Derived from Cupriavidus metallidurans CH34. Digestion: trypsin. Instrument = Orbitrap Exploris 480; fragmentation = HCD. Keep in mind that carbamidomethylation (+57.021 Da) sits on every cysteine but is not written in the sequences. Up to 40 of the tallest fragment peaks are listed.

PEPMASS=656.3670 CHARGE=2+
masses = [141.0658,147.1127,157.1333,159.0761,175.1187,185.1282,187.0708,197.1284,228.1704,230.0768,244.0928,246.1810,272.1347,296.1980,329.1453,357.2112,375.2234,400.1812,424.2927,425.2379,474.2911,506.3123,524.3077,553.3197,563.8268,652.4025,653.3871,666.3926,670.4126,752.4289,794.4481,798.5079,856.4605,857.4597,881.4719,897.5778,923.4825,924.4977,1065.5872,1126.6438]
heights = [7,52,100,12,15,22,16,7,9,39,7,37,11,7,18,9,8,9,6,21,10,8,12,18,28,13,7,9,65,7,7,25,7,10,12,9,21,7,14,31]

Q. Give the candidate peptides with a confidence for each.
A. RDPALIQELEK
How sure: 99%

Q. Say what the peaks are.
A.
ion	m/z
y1 +K	147.1127
b2 +RD	272.1347
b6	666.3926
b7 +Q	794.4481
b8 +E	923.4825